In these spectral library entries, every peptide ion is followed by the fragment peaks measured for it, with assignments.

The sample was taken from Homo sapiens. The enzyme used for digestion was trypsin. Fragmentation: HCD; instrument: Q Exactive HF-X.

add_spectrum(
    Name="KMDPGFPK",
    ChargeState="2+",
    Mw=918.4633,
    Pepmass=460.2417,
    peakList={101.11: (80, "a1"), 104.05: (30, "immonium M"), 110.07: 16, 112.08: 11, 116.07: 11, 120.08: (111, "immonium F"), 129.10: (884, "y1-H2O"), 130.07: 15, 130.09: (42, "y1-NH3"), 136.08: 11, 136.32: 11, 143.12: 15, 147.11: (156, "y1"), 155.08: (71, "int PG"), 167.12: 76, 172.11: 28, 175.12: 25, 184.15: 32, 195.11: 11, 199.11: 51, 209.13: 17, 212.45: 11, 213.09: (18, "int DP"), 215.12: 103, 225.11: 50, 226.16: (243, "y2-H2O"), 227.14: (23, "y2-NH3"), 231.15: 11, 242.13: (16, "b2-H2O"), 243.12: (36, "b2-NH3"), 244.17: (1000, "y2"), 246.16: 28, 247.08: (11, "int MD"), 259.16: 12, 260.14: (40, "b2"), 270.11: (61, "int DPG"), 274.16: 43, 286.16: 11, 299.17: 36, 301.29: 15, 302.15: (147, "int PGF"), 340.13: 13, 341.14: 14, 357.16: (56, "b3-H2O"), 358.14: (133, "b3-NH3"), 375.17: (233, "b3"), 385.22: 18, 389.18: 61, 391.24: (74, "y3"), 399.20: (21, "int PGFP"), 401.15: (19, "int MDPG"), 413.22: 20, 417.17: 64, 448.26: (40, "y4"), 451.73: (173, "precursor-NH3 2+"), 477.22: 17, 512.22: (28, "b5-NH3"), 520.22: 17, 522.24: 19, 527.31: 24, 529.25: (57, "b5"), 545.31: (998, "y5"), 545.39: 12, 548.22: 78, 600.31: 20, 631.29: 17, 648.32: (31, "a6"), 658.30: (24, "b6-H2O"), 659.29: (56, "b6-NH3"), 660.34: (128, "y6"), 676.32: (191, "b6"), 773.36: 13, 791.23: 10, 791.38: (195, "y7"), 801.35: 19}
)
Confidence: very strong